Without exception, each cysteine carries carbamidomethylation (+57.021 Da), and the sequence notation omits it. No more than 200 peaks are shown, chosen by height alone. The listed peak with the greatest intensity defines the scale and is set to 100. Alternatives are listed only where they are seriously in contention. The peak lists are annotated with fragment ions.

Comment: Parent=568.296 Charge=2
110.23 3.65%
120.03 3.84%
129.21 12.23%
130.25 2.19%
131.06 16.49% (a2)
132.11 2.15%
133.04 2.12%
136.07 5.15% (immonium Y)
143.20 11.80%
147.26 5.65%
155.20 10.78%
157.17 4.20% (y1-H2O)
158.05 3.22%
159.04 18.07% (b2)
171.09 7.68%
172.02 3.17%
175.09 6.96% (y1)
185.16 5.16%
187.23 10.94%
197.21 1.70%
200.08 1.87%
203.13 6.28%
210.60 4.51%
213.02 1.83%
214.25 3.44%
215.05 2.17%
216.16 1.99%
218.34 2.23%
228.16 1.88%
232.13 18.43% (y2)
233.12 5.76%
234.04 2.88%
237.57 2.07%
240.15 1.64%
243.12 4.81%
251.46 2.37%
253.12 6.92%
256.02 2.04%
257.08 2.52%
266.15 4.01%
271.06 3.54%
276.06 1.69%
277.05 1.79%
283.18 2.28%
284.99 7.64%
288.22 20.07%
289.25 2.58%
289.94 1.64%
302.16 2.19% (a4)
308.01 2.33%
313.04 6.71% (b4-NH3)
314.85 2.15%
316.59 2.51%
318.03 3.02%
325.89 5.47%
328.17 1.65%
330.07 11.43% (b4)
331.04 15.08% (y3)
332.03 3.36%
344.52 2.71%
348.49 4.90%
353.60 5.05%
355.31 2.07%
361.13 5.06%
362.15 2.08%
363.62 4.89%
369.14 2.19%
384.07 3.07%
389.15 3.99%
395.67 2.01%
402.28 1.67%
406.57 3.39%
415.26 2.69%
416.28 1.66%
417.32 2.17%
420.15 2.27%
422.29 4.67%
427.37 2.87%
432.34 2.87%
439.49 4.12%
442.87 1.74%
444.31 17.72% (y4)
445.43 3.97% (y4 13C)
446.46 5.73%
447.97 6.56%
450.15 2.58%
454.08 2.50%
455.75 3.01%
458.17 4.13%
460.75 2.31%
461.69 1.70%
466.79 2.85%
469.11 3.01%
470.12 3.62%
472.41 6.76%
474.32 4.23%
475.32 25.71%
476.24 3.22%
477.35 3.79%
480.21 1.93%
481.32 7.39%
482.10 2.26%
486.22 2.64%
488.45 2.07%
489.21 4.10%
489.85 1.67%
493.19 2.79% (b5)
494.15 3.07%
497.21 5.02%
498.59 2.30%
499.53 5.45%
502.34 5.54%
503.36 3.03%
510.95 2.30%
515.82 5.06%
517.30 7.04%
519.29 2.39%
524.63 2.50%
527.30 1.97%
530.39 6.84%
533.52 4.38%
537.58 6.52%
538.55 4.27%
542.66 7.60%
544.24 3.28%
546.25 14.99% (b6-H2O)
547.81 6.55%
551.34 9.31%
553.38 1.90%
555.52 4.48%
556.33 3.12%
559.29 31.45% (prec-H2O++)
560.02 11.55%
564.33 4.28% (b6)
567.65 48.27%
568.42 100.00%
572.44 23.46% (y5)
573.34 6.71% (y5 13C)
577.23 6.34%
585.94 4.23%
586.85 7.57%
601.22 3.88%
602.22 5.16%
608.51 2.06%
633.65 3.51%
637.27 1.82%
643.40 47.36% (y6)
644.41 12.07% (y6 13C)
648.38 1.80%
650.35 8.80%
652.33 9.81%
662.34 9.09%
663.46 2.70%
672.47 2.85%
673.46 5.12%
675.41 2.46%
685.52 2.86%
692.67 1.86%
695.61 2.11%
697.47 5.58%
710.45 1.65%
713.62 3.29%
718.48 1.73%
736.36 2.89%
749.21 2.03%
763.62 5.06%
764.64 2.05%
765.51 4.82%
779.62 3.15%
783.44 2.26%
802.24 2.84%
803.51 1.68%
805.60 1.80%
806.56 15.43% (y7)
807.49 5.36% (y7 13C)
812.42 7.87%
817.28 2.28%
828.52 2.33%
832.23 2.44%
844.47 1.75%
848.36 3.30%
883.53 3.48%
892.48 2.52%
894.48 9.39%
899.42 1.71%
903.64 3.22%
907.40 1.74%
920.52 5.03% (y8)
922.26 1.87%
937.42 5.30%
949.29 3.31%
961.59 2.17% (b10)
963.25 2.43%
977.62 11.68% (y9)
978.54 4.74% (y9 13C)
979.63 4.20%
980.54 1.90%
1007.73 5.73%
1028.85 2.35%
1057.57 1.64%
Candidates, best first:
1. SAGNYAQIVGR (near certain, 99%)
Chemical formula: C48H78N16O16
Monoisotopic mass: 1134.5782 Da
Matched intensity: 27%
Bonds covered: 9 of 10
Taxon: Methylorubrum extorquens
Order not shown by the fragments: S1-A2

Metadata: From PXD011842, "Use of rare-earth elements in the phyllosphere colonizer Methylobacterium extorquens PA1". The sample was taken from Methylorubrum extorquens PA1. Protease for the digest: trypsin. Mass spectrometer Orbitrap Fusion, fragmentation HCD. MS2 resolution: low (0.5 m/z tolerance).